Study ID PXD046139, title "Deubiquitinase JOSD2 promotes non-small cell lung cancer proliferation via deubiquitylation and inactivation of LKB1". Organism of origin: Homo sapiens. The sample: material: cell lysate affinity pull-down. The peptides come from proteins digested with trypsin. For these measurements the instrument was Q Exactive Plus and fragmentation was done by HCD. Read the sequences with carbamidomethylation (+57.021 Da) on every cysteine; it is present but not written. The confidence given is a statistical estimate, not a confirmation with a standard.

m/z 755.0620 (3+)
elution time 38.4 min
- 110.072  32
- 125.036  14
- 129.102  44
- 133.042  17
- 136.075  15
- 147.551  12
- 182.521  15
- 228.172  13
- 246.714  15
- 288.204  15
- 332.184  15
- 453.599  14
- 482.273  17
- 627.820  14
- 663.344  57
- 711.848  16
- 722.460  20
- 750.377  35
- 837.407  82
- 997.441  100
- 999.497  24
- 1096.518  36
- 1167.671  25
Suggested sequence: VKPQGLVVTSSAVCSSPDYLR
Probability: 0.90
Close rivals: none close
Mods: only the fixed ones; Chemical formula: C98H163N27O32S; Explained intensity: 64%; Bond coverage: 8 of 20; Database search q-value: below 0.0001; Protein's organism: Homo sapiens; Observed mass: 2262.164 Da; Order not shown by the fragments: V1-K2, P3-V7, V8-A12, P17-Y19, L20-R21
Peak annotations:
| m/z | ion |
|---|---|
| 133.042 | immonium C(cam) |
| 136.075 | immonium Y |
| 228.172 | b(2) |
| 288.204 | y(2) |
| 663.344 | y(5) |
| 722.460 | b(7) |
| 750.377 | y(6) |
| 837.407 | y(7) |
| 997.441 | y(8) |
| 1096.518 | y(9) |
| 1167.671 | b(12) |